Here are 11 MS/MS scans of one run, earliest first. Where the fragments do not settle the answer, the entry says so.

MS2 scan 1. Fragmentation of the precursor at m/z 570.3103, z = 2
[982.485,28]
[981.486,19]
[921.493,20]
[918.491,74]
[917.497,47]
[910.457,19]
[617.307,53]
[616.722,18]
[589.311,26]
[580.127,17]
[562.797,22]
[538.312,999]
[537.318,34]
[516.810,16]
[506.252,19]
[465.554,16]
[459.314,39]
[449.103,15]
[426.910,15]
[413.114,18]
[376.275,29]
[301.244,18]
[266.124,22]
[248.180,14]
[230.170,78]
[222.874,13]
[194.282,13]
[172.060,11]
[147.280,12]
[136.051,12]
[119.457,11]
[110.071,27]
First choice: unknown

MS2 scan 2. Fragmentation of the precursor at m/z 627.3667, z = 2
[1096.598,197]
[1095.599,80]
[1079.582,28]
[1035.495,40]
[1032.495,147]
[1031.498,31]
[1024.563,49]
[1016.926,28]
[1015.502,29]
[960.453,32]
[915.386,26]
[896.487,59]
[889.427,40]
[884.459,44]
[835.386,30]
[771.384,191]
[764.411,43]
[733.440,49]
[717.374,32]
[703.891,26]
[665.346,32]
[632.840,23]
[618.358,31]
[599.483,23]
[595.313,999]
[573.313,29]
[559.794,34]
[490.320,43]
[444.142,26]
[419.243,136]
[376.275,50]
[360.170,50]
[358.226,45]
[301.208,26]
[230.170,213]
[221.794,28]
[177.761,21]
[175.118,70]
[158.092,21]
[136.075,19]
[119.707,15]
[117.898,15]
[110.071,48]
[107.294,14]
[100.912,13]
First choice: (tmt)-GAYGSVNK(tmt)
P(correct): 0.90
Next best: none found
Calculated mass: 1252.7181 Da | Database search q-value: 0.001 | Source protein: mitogen-activated protein kinase kinase (MAP2K4, A0ABI8A3P4) | Location: 123-130 | Residues whose order the peaks leave open: G1-A2, G4-S5
Peak assignments: intact tag (230.17) | y1 (376.28) | y5 (733.44) | b2 (358.23) | y2 (490.32) | b6 (764.41) | b5 (665.35) | precursor-H2O²⁺ (618.36) | imm(Y) (136.08)

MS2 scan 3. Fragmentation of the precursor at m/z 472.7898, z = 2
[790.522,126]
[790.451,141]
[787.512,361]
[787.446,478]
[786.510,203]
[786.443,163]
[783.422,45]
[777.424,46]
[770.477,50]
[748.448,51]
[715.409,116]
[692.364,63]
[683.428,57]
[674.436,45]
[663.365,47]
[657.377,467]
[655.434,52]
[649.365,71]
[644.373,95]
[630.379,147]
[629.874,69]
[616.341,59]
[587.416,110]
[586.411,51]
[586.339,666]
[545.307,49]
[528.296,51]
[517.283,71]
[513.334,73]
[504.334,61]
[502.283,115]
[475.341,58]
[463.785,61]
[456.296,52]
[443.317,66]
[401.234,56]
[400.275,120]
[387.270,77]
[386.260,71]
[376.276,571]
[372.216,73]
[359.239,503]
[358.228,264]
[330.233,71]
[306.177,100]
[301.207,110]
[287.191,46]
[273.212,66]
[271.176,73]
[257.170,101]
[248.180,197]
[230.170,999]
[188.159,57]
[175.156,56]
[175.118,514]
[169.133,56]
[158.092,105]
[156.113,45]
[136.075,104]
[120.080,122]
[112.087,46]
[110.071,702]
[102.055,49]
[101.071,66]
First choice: (tmt)-AVADAIR
P(correct): 0.85
Next best: other 0.15
Calculated mass: 943.5654 Da | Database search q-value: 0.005 | Source protein: T-complex protein 1 subunit delta (CCT4, A0ABI7VRY6) | Location: 132-138 | Residues whose order the peaks leave open: A3-D4
Peak assignments: intact tag (230.17) | b4 (586.34) | y1 (175.12) | y3 (359.24) | b5 (657.38) | b2 (400.28) | b1 (301.21) | y1-NH3 (158.09) | y6 (644.37) | y2-NH3 (271.18) | a3 (443.32) | a1 (273.21) | precursor-H2O²⁺ (463.79) | y5 (545.31) | imm(R-NH3) (112.09)

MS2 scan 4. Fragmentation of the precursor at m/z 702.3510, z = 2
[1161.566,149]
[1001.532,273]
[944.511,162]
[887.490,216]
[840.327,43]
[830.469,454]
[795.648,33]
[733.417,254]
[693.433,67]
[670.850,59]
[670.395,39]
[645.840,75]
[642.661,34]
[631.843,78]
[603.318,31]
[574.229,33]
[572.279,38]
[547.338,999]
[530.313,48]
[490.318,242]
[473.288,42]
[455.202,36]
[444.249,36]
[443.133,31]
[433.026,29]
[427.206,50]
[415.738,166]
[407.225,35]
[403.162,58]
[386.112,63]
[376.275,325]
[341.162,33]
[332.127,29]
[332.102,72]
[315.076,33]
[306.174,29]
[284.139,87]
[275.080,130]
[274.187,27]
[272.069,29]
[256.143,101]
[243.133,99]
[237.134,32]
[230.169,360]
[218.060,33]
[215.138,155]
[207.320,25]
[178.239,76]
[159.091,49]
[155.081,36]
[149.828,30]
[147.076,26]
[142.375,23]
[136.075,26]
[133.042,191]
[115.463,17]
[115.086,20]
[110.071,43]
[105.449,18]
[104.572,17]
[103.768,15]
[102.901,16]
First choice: (ac)-M(ox)NRPNENNK(tmt)
P(correct): 0.30
Next best: other 0.70
Peak assignments: intact tag (230.17) | y1 (376.28) | y4 (733.42) | y2 (490.32) | y6 (944.51) | y2-NH3 (473.29)

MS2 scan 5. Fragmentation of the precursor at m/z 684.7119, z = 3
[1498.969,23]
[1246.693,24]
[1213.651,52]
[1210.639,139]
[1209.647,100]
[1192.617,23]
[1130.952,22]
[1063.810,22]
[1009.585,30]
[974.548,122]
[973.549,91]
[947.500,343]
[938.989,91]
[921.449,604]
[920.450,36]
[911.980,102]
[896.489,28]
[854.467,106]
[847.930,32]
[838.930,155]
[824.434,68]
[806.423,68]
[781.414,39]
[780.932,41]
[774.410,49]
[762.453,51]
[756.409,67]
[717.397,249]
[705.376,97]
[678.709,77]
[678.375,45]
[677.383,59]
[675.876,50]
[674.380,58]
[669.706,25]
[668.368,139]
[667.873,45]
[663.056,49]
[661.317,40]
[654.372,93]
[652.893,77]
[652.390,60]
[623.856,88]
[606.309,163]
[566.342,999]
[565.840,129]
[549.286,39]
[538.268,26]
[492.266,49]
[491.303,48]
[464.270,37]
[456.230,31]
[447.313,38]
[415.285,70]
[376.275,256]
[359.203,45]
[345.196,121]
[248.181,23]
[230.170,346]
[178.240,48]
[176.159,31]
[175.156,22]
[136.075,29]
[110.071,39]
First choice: unknown

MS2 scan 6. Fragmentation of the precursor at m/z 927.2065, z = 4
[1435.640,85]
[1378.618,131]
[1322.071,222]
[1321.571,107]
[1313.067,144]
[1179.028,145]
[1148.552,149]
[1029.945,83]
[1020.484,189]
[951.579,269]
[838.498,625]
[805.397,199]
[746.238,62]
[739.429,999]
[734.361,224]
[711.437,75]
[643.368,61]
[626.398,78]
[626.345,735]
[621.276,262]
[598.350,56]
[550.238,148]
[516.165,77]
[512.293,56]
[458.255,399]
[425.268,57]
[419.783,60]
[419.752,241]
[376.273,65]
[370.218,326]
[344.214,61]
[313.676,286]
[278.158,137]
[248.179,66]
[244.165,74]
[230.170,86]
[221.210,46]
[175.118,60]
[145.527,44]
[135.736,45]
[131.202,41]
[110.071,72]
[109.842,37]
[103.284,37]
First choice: no confident match

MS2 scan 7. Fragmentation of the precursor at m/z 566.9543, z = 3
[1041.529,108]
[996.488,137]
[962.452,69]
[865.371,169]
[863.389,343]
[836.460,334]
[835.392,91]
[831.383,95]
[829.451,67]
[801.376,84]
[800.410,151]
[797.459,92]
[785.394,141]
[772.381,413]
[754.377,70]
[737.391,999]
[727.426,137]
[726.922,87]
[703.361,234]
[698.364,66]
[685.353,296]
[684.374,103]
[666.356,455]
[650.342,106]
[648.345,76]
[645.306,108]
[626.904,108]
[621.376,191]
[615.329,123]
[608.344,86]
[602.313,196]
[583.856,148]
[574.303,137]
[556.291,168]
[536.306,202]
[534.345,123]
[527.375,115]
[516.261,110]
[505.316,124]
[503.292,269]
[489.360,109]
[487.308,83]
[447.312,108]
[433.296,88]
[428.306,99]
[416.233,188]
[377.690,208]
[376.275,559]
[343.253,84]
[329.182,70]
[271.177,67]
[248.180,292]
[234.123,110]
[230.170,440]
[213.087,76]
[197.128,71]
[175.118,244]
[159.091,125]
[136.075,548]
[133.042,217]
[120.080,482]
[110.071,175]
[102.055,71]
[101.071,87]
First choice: (tmt)-GEWTC(cam)VAYSQLR
P(correct): 0.99
Next best: none found
Calculated mass: 1697.8398 Da | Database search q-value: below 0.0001 | Source protein: Fibronectin (FN1, A0ABI7ZUC0) | Location: 504-515 | Residues whose order the peaks leave open: G1-E2, S9-L11
Peak assignments: y6 (737.39) | imm(Y) (136.08) | y5 (666.36) | intact tag (230.17) | b5 (863.39) | y7 (836.46) | b4-H2O (685.35) | y4 (503.29) | y1 (175.12) | b4 (703.36) | imm(C(cam)) (133.04) | b3 (602.31) | b2 (416.23) | y8 (996.49) | imm(W) (159.09) | a5 (835.39) | imm(Q) (101.07) | y5-H2O (648.35) | imm(E) (102.06) | internal SQL (329.18) | b6 (962.45) | y2-NH3 (271.18)

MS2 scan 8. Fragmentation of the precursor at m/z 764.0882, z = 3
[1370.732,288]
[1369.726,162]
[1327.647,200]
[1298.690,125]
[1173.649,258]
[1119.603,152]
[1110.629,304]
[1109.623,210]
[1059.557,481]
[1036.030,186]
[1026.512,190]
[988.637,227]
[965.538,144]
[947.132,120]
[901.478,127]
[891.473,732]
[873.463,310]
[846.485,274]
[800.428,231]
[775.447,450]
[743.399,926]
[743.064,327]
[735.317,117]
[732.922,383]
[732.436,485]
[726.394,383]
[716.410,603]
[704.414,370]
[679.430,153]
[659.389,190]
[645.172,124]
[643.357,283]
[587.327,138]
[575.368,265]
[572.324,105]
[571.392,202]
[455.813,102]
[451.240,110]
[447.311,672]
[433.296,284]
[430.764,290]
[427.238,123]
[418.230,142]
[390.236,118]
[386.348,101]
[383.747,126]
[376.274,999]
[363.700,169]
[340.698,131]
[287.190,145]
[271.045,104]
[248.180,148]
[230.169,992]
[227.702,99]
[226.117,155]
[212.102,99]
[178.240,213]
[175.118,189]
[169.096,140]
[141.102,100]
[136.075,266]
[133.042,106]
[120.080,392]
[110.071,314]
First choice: not identified

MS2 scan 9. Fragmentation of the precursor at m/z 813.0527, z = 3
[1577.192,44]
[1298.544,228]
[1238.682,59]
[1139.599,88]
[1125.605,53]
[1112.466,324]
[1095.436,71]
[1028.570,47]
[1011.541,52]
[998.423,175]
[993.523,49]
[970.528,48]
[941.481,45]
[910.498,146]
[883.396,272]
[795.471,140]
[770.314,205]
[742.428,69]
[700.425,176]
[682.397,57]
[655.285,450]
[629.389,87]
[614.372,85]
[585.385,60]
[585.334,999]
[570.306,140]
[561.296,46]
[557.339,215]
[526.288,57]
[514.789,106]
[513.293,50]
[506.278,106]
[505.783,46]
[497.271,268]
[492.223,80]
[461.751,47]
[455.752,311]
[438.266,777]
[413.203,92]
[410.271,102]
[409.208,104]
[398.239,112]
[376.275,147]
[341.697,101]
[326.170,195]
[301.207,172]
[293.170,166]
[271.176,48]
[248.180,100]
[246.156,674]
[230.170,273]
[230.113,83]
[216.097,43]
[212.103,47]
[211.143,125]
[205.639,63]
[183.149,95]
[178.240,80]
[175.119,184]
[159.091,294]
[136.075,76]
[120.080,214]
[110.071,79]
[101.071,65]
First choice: (tmt)-AHFPLDTQWNDLDYMDAR
P(correct): 0.99
Next best: none found
Calculated mass: 2436.1371 Da | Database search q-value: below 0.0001 | Source protein: Lysosomal alpha-glucosidase (GAA, A0ABI7Z3L8) | Location: 394-411 | Residues whose order the peaks leave open: M15-D16
Peak assignments: b3 (585.33) | b2 (438.27) | y2 (246.16) | y5 (655.29) | y9 (1112.47) | b6²⁺ (455.75) | imm(W) (159.09) | intact tag (230.17) | y7 (883.40) | b7-H2O²⁺ (497.27) | y10 (1298.54) | a3 (557.34) | imm(F) (120.08) | y6 (770.31) | internal PLD (326.17) | y1 (175.12) | y8 (998.42) | b1 (301.21) | b3²⁺ (293.17) | b6 (910.50) | b5 (795.47) | b8²⁺ (570.31) | internal PL (211.14) | b5²⁺ (398.24) | b7²⁺ (506.28) | a2 (410.27) | b4²⁺ (341.70) | internal PL-CO (183.15) | b8 (1139.60) | internal TQ (230.11) | y4 (492.22) | imm(H) (110.07) | imm(Y) (136.08) | y9-NH3 (1095.44) | imm(Q) (101.07) | b7 (1011.54) | internal TQ-H2O (212.10) | b8-H2O²⁺ (561.30)

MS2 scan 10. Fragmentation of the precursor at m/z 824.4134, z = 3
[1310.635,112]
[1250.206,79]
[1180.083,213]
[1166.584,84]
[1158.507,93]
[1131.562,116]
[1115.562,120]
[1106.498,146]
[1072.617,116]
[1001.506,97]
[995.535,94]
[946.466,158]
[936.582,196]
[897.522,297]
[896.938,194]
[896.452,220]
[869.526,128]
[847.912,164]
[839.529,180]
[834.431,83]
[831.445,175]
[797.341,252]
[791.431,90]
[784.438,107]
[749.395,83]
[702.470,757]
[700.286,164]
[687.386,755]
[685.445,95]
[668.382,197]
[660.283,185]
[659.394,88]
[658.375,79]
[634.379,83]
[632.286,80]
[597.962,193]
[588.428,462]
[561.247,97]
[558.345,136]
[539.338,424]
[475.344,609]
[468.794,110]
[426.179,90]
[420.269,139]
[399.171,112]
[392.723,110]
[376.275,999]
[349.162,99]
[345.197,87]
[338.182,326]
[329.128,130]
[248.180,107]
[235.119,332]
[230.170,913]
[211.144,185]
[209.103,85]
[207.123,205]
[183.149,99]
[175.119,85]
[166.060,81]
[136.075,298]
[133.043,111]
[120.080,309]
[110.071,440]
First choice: (tmt)-GISAEPLFTGYC(cam)DYEYK(tmt)
P(correct): 0.99
Next best: none found
Calculated mass: 2470.2132 Da | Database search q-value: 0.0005 | Source protein: Beta-hexosaminidase subunit beta (HEXB, P49614) | Location: 514-530 | Residues whose order the peaks leave open: G1-A4, F8-Y11
Peak assignments: y1 (376.28) | intact tag (230.17) | b5 (687.39) | y2 (539.34) | imm(F) (120.08) | imm(Y) (136.08) | b7 (897.52) | y3 (668.38) | y4 (831.45) | y5 (946.47) | y6 (1106.50) | b4 (558.35) | a7 (869.53) | imm(C(cam)) (133.04) | b6 (784.44) | a5 (659.39)

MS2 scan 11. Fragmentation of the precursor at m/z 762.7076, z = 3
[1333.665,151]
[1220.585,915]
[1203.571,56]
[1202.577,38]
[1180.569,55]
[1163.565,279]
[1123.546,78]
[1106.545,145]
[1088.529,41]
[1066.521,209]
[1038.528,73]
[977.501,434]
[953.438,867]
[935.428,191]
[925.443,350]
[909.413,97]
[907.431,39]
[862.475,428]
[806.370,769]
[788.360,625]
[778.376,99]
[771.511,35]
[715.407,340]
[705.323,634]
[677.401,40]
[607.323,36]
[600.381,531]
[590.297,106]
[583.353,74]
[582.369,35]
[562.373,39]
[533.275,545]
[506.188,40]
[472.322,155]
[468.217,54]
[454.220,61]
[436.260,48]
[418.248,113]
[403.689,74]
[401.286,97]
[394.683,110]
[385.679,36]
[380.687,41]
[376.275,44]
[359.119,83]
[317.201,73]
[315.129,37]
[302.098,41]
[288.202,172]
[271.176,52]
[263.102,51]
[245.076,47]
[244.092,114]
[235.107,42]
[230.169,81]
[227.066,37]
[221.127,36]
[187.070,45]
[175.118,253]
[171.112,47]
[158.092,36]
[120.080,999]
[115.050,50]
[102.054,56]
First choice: none found

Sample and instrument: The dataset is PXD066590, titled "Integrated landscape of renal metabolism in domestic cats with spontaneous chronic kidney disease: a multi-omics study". This sample is of Felis catus origin. Sample conditions: material: kidney cortex. The digest was prepared with trypsin. MS/MS acquired on Orbitrap Fusion Lumos.